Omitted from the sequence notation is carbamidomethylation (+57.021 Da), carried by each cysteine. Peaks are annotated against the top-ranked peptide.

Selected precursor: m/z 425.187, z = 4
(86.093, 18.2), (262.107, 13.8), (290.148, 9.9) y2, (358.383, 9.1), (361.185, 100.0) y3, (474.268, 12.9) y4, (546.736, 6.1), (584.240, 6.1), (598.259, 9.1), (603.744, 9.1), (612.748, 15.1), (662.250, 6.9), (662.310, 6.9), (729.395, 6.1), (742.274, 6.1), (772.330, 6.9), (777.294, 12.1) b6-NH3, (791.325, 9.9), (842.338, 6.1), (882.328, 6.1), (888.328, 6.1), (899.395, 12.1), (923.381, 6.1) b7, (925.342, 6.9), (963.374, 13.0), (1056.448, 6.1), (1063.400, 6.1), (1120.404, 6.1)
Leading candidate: NFDNM[+15.9949]REDEGLADR (0.90)
Share of listed intensity explained: 42%
From protein: Alkyl hydroperoxide reductase C (ahpC, P0AE10)
Order not fixed by the main ion series: N1-E7, D8-G10, D13-R14

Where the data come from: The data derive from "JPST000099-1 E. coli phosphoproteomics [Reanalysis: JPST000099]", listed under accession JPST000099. The specimen is from Escherichia coli. The sample: extract: phosphopeptide enrichment. Digestion was done with trypsin. The instrument in this experiment was TripleTOF 5600.